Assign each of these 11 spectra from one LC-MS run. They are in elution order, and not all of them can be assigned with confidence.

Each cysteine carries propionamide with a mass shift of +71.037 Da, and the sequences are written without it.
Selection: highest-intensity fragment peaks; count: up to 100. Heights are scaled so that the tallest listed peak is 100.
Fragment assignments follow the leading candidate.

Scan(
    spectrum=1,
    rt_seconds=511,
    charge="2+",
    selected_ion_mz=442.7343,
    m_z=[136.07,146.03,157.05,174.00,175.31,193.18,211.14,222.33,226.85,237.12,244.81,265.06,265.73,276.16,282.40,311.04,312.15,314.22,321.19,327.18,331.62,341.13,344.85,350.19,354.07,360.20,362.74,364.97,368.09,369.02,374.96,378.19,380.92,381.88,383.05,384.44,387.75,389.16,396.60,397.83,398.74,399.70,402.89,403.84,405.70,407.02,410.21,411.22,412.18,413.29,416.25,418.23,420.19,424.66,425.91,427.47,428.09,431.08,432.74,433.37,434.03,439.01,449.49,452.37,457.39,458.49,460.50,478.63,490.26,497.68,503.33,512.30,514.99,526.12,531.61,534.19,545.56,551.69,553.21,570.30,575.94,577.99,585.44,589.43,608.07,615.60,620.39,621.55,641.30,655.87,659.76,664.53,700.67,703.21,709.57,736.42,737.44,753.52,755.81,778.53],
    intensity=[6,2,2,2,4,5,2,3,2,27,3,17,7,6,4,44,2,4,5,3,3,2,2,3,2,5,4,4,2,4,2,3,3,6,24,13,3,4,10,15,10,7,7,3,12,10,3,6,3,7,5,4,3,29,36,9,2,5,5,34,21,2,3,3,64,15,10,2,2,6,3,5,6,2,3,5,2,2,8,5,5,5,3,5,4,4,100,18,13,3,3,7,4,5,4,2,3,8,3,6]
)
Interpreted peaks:
* 360.20 = y(3) +GKR
* 457.39 = y(4) +P
* 620.39 = y(5) +Y
* 311.04 = y(5)^2+
* 265.06 = b(2) +TY
* 410.21 = b(3)-H2O
* 237.12 = a(2)
* 433.37 = prec-H2O^2+
* 136.07 = imm(Y)
* 458.49 = y(4) M+1
* 621.55 = y(5) M+1
Possible identities:
* TYYPGKR (70%)

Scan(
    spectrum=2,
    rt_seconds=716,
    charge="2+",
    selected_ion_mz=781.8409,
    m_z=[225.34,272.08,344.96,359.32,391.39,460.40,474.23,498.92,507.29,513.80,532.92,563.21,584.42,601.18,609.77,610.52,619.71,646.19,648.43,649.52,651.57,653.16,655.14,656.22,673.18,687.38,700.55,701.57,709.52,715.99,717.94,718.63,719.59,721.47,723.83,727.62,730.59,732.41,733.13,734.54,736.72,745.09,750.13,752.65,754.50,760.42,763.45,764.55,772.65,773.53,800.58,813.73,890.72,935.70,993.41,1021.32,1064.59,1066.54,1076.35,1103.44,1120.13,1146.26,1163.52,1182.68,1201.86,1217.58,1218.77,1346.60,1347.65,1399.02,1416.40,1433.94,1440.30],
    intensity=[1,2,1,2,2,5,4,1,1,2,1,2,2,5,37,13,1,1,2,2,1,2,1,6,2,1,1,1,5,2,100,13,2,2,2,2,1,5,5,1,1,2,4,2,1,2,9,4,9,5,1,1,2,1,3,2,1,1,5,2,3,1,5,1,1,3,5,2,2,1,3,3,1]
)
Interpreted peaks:
* 460.40 = y(4)
* 1076.35 = y(10)
* 1163.52 = y(11) +S
* 717.94 = y(13)^2+ +PC
* 673.18 = b(7)
* 1217.58 = b(12)
* 772.65 = prec-H2O^2+
Possible identities:
* GAPCSDADESVNQAK (99%)
Error: -0.4 ppm | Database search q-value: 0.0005

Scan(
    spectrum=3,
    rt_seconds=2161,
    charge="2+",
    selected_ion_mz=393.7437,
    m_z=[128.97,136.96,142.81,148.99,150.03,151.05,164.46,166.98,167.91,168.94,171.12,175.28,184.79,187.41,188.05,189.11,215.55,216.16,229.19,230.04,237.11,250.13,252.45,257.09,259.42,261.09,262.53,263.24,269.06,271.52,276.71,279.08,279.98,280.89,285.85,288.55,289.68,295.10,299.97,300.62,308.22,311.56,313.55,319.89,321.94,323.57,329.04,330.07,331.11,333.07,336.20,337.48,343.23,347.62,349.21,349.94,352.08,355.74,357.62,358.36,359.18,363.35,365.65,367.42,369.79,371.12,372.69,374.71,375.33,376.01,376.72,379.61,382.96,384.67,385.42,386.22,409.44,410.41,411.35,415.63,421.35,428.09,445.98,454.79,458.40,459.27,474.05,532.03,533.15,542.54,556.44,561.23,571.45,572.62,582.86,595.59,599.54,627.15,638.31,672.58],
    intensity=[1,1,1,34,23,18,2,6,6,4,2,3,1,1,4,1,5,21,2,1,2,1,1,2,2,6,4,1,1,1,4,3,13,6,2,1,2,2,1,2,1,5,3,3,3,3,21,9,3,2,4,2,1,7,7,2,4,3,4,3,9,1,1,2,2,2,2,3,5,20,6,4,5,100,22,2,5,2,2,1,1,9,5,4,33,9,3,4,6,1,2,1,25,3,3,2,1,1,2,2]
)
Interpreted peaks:
* 359.18 = y(3) +ALR
* 458.40 = y(4) +V
* 571.45 = y(5) +L
* 216.16 = b(2) +NT
* 329.04 = b(3) +L
* 428.09 = b(4) +V
* 188.05 = a(2)
* 384.67 = prec-H2O^2+
* 459.27 = y(4) M+1
* 572.62 = y(5) M+1
Possible identities:
* NTLVALR (98%)
Error: -3.9 ppm | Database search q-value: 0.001

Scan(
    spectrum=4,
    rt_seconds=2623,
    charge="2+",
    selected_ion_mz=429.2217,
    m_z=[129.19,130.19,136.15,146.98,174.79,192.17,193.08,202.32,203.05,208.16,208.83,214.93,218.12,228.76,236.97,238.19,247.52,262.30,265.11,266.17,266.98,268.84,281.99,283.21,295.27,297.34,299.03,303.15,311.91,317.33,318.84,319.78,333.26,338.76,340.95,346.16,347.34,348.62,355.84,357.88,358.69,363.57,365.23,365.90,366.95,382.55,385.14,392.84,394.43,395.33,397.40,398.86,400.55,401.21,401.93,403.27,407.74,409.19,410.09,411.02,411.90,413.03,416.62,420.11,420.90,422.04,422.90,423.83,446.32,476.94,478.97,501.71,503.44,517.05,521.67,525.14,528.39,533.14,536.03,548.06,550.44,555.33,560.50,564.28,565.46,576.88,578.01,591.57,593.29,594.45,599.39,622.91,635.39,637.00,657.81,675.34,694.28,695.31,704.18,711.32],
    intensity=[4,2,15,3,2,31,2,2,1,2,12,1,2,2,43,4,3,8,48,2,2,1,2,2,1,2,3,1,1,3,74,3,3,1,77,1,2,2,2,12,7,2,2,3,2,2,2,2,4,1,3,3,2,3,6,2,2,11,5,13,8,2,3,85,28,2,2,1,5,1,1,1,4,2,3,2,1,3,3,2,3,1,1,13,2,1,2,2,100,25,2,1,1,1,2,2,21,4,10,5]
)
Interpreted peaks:
* 317.33 = y(3) +VAK
* 446.32 = y(4) +E
* 593.29 = y(5) +F
* 694.28 = y(6) +T
* 265.11 = b(2) +YT
* 711.32 = b(6)
* 236.97 = a(2)
* 420.11 = prec-H2O^2+
* 594.45 = y(5) M+1
* 695.31 = y(6) M+1
Possible identities:
* YTFEVAK (99%)
Error: -4.9 ppm | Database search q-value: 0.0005

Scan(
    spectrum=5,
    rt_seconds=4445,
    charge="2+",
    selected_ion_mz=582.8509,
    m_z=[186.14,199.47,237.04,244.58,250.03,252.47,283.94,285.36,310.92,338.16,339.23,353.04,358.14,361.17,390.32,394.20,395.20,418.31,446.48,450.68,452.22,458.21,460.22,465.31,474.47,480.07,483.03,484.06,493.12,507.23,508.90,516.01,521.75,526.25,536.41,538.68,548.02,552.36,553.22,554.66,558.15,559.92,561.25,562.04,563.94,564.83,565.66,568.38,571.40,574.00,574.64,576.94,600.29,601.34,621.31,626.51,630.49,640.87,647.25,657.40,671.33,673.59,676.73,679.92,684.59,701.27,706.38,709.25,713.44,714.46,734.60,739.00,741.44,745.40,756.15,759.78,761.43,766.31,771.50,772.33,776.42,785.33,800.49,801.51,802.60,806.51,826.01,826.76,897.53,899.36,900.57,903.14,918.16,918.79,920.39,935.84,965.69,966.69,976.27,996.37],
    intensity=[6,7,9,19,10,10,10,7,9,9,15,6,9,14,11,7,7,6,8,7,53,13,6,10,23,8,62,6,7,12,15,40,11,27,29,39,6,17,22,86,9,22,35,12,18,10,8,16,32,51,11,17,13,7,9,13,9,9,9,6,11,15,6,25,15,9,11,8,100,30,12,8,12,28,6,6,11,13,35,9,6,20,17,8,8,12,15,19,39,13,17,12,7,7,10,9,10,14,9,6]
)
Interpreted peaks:
* 713.44 = y(7)
* 897.53 = y(9) +AI
* 339.23 = b(4)
* 452.22 = b(5) +I
* 776.42 = b(9)
* 250.03 = b(3)-H2O
* 574.00 = prec-H2O^2+
* 714.46 = y(7) M+1
Possible identities:
* APVAIPAGVEIK (90%)
Error: -3.6 ppm | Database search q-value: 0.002

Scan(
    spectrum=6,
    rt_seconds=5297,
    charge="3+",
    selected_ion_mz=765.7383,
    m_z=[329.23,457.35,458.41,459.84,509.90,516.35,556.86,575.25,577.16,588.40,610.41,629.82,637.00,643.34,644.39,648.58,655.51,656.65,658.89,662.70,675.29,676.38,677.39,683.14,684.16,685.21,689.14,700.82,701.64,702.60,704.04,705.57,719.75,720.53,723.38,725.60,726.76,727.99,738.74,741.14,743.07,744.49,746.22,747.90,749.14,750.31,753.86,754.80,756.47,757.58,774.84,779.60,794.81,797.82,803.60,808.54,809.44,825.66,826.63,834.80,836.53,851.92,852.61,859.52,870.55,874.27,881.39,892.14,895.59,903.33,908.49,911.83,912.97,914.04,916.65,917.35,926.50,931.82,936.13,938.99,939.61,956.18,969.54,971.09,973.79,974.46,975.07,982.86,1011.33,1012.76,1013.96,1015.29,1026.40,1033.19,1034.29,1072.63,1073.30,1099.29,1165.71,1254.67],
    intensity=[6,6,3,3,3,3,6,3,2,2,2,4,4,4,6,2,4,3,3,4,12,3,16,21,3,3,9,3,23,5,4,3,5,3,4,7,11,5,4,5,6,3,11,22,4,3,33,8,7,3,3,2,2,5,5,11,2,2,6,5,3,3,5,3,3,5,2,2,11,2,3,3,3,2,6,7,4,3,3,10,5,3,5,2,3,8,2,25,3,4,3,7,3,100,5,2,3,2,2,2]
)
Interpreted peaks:
* 908.49 = y(8)
* 675.29 = y(12)^2+
* 808.54 = y(15)^2+ +PGI
* 895.59 = y(17)^2+ +SS
* 938.99 = y(18)^2+ +S
* 982.86 = y(19)^2+ +S
* 1033.19 = y(20)^2+ +T
* 689.14 = y(20)^3+
* 683.14 = y(20)-H2O^3+
* 726.76 = y(21)-H2O^3+
Possible identities:
* VMTSSSSPGIALKQEGIGYITR (90%)
Error: -0.4 ppm | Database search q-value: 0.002

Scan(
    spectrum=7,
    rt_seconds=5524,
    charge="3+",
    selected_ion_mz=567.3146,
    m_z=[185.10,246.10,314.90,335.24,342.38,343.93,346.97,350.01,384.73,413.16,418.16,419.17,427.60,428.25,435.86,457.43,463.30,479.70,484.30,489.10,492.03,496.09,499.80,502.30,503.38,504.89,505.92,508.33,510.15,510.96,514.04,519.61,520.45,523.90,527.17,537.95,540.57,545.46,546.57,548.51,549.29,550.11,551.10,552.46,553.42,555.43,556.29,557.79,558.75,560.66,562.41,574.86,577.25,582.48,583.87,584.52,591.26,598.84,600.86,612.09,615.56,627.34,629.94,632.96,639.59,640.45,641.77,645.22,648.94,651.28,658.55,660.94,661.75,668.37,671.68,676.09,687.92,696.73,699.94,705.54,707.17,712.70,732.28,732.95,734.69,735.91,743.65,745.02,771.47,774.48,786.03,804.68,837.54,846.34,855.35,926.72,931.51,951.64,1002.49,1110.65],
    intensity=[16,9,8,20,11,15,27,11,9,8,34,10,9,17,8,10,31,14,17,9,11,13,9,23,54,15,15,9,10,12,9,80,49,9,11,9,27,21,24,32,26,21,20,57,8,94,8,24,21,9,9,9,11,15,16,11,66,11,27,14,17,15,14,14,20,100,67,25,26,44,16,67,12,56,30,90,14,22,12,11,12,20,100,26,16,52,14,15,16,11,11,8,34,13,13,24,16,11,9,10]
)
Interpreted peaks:
* 346.97 = y(3) +AEK
* 418.16 = y(4) +A
* 660.94 = y(7) +AAT
* 774.48 = y(8) +I
* 629.94 = y(14)^2+
* 855.35 = b(9)
* 428.25 = b(9)^2+
* 1110.65 = b(12) +AIA
* 591.26 = b(13)^2+ +A
* 641.77 = b(14)^2+ +T
* 712.70 = b(16)^2+ +AA
* 668.37 = b(15)-H2O^2+
* 419.17 = y(4) M+1
* 661.75 = y(7) M+1
Possible identities:
* QIVTAVADGAIAATAAEK (90%)
Error: +4.0 ppm | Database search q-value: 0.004

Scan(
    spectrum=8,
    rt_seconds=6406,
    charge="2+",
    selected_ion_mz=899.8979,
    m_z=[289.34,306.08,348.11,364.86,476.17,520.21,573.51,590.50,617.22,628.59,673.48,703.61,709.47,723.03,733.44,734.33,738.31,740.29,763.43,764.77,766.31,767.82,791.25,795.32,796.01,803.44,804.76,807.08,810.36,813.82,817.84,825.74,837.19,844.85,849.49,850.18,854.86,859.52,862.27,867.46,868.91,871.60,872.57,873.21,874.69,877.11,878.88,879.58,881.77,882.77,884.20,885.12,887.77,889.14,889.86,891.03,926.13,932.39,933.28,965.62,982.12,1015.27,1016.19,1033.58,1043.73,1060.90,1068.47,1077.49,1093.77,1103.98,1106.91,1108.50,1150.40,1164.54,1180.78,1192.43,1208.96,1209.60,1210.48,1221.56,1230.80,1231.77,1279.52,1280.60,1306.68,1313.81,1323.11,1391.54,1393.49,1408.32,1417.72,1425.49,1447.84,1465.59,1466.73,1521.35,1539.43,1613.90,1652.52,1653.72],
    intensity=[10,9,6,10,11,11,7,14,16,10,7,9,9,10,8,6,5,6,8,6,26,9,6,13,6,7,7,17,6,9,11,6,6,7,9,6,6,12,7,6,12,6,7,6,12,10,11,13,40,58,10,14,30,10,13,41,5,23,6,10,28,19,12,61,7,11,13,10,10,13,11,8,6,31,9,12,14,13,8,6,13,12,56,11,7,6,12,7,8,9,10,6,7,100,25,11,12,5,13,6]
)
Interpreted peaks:
* 476.17 = y(4)
* 590.50 = y(5) +N
* 703.61 = y(6) +I
* 932.39 = y(8) +DN
* 1033.58 = y(9) +T
* 1164.54 = y(10) +M
* 1279.52 = y(11) +D
* 1465.59 = y(13) +GE
* 733.44 = y(13)^2+
* 807.08 = y(14)^2+ +F
* 520.21 = b(4)
* 766.31 = b(6) +DM
* 867.46 = b(7) +T
* 1209.60 = b(10) +DNI
* 1539.43 = b(13) +NSE
* 1652.52 = b(14) +I
* 1391.54 = y(12)-NH3
* 617.22 = b(5)-H2O
* 1192.43 = b(10)-NH3
* 1393.49 = b(12)-NH3
* 306.08 = a(2)
* 738.31 = a(6)
* 891.03 = prec-H2O^2+
* 933.28 = y(8) M+1
* 1210.48 = b(10) M+1
* 1280.60 = y(11) M+1
* 1466.73 = y(13) M+1
* 1653.72 = b(14) M+1
Possible identities:
* WFGEDMTDNINSEIK (99%)
Error: -3.7 ppm | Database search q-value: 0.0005

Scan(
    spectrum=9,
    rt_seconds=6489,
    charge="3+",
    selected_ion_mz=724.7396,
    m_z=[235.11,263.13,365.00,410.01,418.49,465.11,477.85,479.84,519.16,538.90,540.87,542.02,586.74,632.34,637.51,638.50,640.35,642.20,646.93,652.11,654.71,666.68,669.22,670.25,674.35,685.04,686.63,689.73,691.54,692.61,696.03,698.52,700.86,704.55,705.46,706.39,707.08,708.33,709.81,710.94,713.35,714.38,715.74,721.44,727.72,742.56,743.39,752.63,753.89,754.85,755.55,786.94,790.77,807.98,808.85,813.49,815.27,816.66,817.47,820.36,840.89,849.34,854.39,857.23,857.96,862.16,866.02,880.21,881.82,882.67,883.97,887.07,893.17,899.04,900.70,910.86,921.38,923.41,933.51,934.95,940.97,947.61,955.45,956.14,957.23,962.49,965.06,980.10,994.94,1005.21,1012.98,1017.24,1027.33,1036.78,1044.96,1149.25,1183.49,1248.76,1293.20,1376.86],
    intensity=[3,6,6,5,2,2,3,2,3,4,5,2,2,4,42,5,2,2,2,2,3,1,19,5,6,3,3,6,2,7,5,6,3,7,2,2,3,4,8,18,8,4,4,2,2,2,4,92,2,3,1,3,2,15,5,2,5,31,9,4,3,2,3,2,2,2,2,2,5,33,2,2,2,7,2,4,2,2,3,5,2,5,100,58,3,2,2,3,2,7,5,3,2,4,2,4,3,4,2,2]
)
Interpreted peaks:
* 646.93 = y(12)^2+
* 752.63 = y(14)^2+ +PN
* 816.66 = y(15)^2+ +Q
* 955.45 = y(17)^2+ +FM
* 637.51 = y(17)^3+
* 1005.21 = y(18)^2+ +V
* 263.13 = b(2) +YV
* 669.22 = b(5) +FMQ
* 1248.76 = b(11)
* 670.25 = b(5) M+1
Possible identities:
* YVFMQPNGVLVQPLVPSKR (99%)
Error: +2.0 ppm | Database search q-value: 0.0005

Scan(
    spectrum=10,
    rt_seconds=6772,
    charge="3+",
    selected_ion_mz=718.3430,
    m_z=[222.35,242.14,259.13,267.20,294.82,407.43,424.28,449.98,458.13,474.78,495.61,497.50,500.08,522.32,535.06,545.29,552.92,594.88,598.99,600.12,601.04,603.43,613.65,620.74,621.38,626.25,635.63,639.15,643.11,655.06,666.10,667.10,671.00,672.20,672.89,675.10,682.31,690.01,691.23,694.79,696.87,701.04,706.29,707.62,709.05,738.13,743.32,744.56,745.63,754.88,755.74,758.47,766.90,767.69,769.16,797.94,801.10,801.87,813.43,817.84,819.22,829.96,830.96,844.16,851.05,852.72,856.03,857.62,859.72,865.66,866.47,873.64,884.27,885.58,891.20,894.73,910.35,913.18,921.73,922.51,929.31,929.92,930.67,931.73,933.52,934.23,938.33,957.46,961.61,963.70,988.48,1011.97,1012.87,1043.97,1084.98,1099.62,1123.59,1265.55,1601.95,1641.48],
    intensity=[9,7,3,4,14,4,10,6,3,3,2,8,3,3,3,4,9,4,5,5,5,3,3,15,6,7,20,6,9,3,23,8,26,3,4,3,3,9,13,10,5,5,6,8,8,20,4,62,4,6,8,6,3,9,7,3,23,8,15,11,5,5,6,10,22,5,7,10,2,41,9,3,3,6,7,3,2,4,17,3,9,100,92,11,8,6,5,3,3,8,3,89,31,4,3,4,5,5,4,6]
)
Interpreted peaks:
* 1099.62 = y(10)
* 635.63 = y(12)^2+ +GI
* 744.56 = y(14)^2+ +FA
* 801.10 = y(15)^2+ +I
* 865.66 = y(16)^2+ +E
* 929.92 = y(17)^2+ +E
* 1011.97 = y(18)^2+ +Y
* 666.10 = b(5)
* 884.27 = b(7) +FA
* 267.20 = a(2)
* 424.28 = b(3) or y(12)^3+
* 620.74 = b(11)^2+ or y(17)^3+
* 671.00 = y(13)^2+ or b(12)^2+
* 813.43 = y(7) or b(6)
* 667.10 = b(5) M+1
Possible identities:
* MYEEIFAGIGQTAEEHLSK (99%)
Error: -3.5 ppm | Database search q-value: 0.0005

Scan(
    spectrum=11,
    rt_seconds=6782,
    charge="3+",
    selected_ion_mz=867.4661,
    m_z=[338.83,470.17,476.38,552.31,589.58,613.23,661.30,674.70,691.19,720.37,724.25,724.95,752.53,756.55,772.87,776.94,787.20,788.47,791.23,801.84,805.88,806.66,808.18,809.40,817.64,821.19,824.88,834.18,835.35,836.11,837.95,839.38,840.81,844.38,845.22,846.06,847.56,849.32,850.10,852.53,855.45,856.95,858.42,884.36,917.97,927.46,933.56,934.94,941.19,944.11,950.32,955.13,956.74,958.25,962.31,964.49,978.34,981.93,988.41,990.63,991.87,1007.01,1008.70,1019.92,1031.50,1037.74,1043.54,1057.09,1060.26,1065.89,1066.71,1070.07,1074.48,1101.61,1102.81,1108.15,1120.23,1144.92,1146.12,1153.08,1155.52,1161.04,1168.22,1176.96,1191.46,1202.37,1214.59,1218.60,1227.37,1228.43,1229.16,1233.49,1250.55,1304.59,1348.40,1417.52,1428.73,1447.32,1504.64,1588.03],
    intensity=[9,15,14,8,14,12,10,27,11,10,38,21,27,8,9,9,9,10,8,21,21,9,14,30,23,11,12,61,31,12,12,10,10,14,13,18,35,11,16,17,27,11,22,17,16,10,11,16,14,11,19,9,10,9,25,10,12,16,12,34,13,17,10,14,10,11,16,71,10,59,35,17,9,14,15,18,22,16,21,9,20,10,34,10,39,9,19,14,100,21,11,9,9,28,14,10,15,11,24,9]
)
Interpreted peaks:
* 720.37 = y(6)
* 933.56 = y(8) +VN
* 990.63 = y(9) +G
* 981.93 = y(18)^2+
* 1065.89 = y(20)^2+ +PA
* 1101.61 = y(21)^2+ +A
* 470.17 = b(5)
* 809.40 = b(9)
* 724.25 = b(15)^2+
* 805.88 = b(16)^2+ +Y
* 941.19 = b(19)^2+ +GVN
* 1070.07 = b(21)^2+ +EE
* 1227.37 = b(24)^2+ +TLT
* 1057.09 = y(20)-H2O^2+
* 1168.22 = b(23)-H2O^2+
* 834.18 = y(7) or b(17)^2+
Possible identities:
* VVISAPAGNDLPTIVYGVNEETLTK (99%)
Error: +0.8 ppm | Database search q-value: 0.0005

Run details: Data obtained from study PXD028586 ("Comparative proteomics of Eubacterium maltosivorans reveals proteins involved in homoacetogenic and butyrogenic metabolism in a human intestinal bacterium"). Origin (species): Eubacterium maltosivorans. Cells harvested at late exponential phase; in-stage-tip preparation with DTT reduction, acrylamide alkylation, on-tip trypsin digestion on C18 membranes; nanoLC-MS/MS on an LTQ-Orbitrap XL. The sample: material: cells; time: late exponential phase. Digestion was done with trypsin. Ion dissociation was performed by CID. Low-resolution MS/MS; allow 0.5 m/z on fragment masses.